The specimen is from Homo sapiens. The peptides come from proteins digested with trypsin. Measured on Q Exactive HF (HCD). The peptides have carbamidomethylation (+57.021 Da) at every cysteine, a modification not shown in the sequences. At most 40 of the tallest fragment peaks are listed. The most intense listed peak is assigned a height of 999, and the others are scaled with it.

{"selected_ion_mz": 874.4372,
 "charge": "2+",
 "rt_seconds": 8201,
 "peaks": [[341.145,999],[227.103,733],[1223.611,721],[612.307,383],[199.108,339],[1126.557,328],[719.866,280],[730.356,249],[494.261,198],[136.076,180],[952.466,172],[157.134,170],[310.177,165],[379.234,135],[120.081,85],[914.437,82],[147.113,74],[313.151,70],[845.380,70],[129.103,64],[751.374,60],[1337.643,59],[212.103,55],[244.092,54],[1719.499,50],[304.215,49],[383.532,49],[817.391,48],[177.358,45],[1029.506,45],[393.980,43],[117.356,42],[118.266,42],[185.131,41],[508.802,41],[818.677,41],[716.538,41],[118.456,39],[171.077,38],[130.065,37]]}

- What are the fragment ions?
  y1 +K = 147.113, y2 +Y = 310.177, y5 +WAY = 730.356, y6 +D = 845.380, y8 +AI = 1029.506, y9 +P = 1126.557, y10 +P = 1223.611, y10^2+ = 612.307, y11 +N = 1337.643, b2 +AL = 185.131, y1-18 = 129.103, a2 = 157.134, int PEN = 341.145, int PPAI = 379.234, int PPAID = 494.261, immonium Y = 136.076

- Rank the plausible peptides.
  ALPENPPAIDWAYYK, high, 99%